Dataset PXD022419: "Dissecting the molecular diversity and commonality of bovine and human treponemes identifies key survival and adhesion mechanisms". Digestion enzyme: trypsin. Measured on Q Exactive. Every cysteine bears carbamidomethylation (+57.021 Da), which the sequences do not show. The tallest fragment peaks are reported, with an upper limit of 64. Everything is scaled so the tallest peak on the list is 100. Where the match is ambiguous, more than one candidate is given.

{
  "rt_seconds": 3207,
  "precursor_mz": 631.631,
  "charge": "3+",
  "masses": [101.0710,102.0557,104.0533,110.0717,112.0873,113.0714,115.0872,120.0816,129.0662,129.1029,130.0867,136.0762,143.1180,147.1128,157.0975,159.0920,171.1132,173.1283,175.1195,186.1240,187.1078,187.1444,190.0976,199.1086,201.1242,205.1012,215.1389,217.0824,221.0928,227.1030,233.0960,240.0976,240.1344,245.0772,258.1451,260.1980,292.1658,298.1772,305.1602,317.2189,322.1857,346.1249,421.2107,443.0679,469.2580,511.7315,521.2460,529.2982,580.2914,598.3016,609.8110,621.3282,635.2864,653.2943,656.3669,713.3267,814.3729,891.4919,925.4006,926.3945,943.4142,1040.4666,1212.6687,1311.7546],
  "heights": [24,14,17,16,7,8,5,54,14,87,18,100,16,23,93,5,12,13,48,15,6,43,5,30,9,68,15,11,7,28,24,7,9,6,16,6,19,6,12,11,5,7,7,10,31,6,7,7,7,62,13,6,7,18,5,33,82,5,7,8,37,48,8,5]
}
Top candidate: TMYKELSPETDEFFR
Estimated confidence: 0.99
Modified residues: none
Calculated mass: 1891.8662 Da
Matched intensity: 63%
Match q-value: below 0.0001
Order taken from the database: T1-M2, Y3-E5, L6-S7
Assignments:
175.1195: y1
322.1857: y2
469.2580: y3
598.3016: y4
713.3267: y5
814.3729: y6
943.4142: y7
1040.4666: y8
233.0960: b2
653.2943: b5
305.1602: y2-NH3
580.2914: y4-H2O
925.4006: y7-H2O
926.3945: y7-NH3
511.7315: y8-H2O++
635.2864: b5-H2O
205.1012: a2
173.1283: internal LS-CO
199.1086: internal PE-CO
201.1242: internal LS
217.0824: internal TD
227.1030: internal PE
240.1344: internal KE-H2O
245.0772: internal DE
258.1451: internal KE
292.1658: internal YK
298.1772: internal LSP
346.1249: internal ETD
421.2107: internal YKE
102.0557: imm. E
104.0533: imm. M
112.0873: imm. R-NH3
120.0816: imm. F
136.0762: imm. Y